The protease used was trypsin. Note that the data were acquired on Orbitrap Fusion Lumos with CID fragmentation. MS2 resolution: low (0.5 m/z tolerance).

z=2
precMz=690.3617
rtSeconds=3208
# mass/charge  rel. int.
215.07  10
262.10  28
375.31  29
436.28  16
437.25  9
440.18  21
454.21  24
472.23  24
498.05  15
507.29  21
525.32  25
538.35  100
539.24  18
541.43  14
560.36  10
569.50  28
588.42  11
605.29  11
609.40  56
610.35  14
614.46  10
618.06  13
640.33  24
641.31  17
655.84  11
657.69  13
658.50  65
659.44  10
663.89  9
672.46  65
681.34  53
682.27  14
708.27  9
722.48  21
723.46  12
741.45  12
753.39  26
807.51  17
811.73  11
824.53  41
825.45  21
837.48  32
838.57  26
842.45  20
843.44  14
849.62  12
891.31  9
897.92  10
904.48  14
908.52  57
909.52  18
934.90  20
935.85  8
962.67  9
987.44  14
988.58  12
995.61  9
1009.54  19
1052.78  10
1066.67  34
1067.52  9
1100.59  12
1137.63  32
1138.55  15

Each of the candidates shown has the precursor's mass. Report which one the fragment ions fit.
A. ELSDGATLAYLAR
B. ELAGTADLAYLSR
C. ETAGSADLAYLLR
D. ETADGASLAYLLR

The answer is B. Tally of matched b and y ions: 6 for A, 14 for B, 1 for C and 1 for D.

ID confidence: 99%
Assignments: y2 at 262.10 | y3 at 375.31 | b5-H2O at 454.21 | b5 at 472.23 | b6-H2O at 525.32 | y4 at 538.35 | y4 13C at 539.24 | y11++ at 569.50 | y5 at 609.40 | y5 13C at 610.35 | b7-H2O at 640.33 | b7 at 658.50 | b7 13C at 659.44 | parent-H2O++ at 681.34 | y6 at 722.48 | y6 13C at 723.46 | b8-H2O at 753.39 | b9-H2O at 824.53 | b9-H2O 13C at 825.45 | y7 at 837.48 | b9 at 842.45 | y8 at 908.52 | y8 13C at 909.52 | b10-H2O at 987.44 | y9 at 1009.54 | y10 at 1066.67 | y10 13C at 1067.52 | b11-H2O at 1100.59 | y11 at 1137.63 | y11 13C at 1138.55